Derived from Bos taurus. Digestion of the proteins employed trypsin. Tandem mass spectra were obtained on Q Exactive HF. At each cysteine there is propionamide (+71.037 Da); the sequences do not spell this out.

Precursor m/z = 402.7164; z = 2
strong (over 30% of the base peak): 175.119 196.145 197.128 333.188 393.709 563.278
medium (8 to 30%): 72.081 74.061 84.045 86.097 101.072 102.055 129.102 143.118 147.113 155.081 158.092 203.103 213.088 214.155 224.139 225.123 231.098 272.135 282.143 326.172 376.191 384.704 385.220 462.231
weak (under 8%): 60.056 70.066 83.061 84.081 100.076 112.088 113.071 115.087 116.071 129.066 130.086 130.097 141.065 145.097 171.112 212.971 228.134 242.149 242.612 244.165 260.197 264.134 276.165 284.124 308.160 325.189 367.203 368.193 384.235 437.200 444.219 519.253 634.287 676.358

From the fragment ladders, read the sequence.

The precursor at m/z 402.7164 with charge 2+ has a neutral mass of 803.418 Da.

y ions, from the C-terminus, starting at water plus a proton (19.018):
y1 175.119: +156.101 = R
y2 276.165: +101.046 = T
y3 333.188: +57.023 = G
y4 462.231: +129.043 = E
y5 563.278: +101.047 = T
y6 676.358: +113.080 = L/I
Gap from the last y ion to MH+: 128.07 = Q

It matches QLTEGTR, which is 803.414 Da by calculation. These steps cannot tell L from I.

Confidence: 90%
Ions assigned: Imm-T = 74.061, Imm-E-H2O = 84.045, Imm-L/I = 86.097, a1 = 101.072, Imm-E = 102.055, Imm-R-NH3 = 112.088, y1-NH3 = 158.092, y1 = 175.119, internal-TE-CO = 203.103, internal-TE-H2O = 213.088, a2 = 214.155, b2-H2O = 224.139, b2-NH3 = 225.123, internal-TE = 231.098, b2 = 242.149, y2 = 276.165, y5 2+ = 282.143, b3-H2O = 325.189, b3-NH3 = 326.172, y3 = 333.188, precursor-H2O 2+ = 393.709, y4-H2O = 444.219, y4 = 462.231, y5 = 563.278, y6 = 676.358